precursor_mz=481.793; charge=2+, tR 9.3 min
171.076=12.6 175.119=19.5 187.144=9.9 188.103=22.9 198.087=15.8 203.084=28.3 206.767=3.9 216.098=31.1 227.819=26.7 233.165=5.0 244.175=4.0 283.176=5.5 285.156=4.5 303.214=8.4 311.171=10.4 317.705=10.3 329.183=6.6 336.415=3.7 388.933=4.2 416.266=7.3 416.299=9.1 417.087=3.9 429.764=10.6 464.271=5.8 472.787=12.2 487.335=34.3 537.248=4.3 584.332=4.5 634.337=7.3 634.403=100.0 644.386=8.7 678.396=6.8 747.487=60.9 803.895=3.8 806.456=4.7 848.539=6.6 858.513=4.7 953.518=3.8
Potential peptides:
1. NTLFAIKR | 99%
Modified residues: none; Elemental formula: C44H75N13O11; Explained intensity: 65%; Backbone bonds with an ion: 7 of 7; Measured neutral mass: 961.571 Da
Marked peaks: 175.12 -> y(1) | 303.21 -> y(2) | 416.30 -> y(3) | 487.34 -> y(4) | 634.40 -> y(5) | 317.71 -> y(5) 2+ | 747.49 -> y(6) | 848.54 -> y(7) | 216.10 -> b(2) | 329.18 -> b(3) | 198.09 -> b(2)-H2O | 311.17 -> b(3)-H2O | 188.10 -> a(2) | 472.79 -> p-H2O 2+

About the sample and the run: The protease here was trypsin. What were the spectra measured on? Orbitrap Exploris 240.